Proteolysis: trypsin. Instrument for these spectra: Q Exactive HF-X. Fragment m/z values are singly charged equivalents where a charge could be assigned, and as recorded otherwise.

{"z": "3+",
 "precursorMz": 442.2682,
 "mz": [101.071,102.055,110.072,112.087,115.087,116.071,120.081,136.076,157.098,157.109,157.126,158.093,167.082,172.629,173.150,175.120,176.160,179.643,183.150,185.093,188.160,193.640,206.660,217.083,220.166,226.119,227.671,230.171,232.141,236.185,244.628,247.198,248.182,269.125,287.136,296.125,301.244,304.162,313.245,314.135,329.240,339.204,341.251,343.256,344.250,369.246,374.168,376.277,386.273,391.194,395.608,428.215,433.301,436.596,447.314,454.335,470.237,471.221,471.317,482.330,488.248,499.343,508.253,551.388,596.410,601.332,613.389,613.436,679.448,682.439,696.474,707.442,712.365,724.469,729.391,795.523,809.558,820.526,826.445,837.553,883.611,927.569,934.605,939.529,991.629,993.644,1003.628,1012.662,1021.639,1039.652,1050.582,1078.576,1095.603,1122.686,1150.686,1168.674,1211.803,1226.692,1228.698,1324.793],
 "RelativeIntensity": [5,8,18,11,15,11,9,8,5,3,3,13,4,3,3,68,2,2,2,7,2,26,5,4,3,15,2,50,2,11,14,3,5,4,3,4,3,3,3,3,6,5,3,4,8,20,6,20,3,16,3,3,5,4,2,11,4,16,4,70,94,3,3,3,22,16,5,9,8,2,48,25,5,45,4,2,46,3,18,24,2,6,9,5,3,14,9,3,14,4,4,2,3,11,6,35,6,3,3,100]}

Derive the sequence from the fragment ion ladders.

The precursor is at m/z 442.2682, its charge is 3+, and its neutral mass is 1323.783 Da.

y ladder from the C-terminus, baseline water + proton = 19.018:
y1 175.120: +156.102 = R
y2 304.162: +129.042 = E
y3 391.194: +87.032 = S
y4 488.248: +97.054 = P
y5 601.332: +113.084 = L/I
y6 729.391: +128.059 = Q
y7 826.445: +97.054 = P
y8 939.529: +113.084 = L/I
Subtracting the last y ion from MH+: 385.26 = R with the terminal +229.16

b ions in order from the N-terminus, measured from a proton (1.007):
b1 386.273: +385.266 = R with the terminal +229.16
b3 596.410: +210.137 = a gap consistent with L/I + P
b4 724.469: +128.059 = Q
b5 837.553: +113.084 = L/I
b6 934.605: +97.052 = P
b7 1021.639: +87.034 = S
b8 1150.686: +129.047 = E
Delta mass, final b ion to full peptide (MH+ minus water): 156.09 = R

The sequence assigned to this spectrum is (+229.16)-RLPQLPSER, and its computed mass is 1323.783 Da. The steps do not tell L from I, so the letters chosen there are not shown by the ladders.

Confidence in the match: 99%
Labelled peaks: 1324.793 prec | 488.248 y4 | 482.330 b2-NH3 | 175.120 y1 | 230.171 whole tag | 696.474 a4 | 809.558 a5 | 724.469 b4 | 193.640 b1++ | 707.442 b4-NH3 | 837.553 b5 | 596.410 b3 | 826.445 y7 | 601.332 y5 | 471.221 y4-NH3 | 391.194 y3 | 226.119 int. PQ | 244.628 y4++ | 993.644 a7 | 1021.639 b7 | 158.093 y1-NH3 | 1122.686 a8 | 112.087 immonium R-NH3 | 1003.628 b7-H2O | 934.605 b6 | 102.055 immonium E | 185.093 int. PS | 1150.686 b8 | 374.168 y3-NH3 | 939.529 y8 | 712.365 y6-NH3 | 101.071 immonium Q | 339.204 int. LPQ | 157.098 int. PS-CO | 296.125 int. PSE-H2O | 729.391 y6 | 217.083 int. SE | 167.082 int. PS-H2O | 470.237 y4-H2O | 436.596 prec-NH3+++ | 304.162 y2 | 287.136 y2-NH3 | 820.526 b5-NH3 | 314.135 int. PSE | 157.109 y1-H2O | 386.273 b1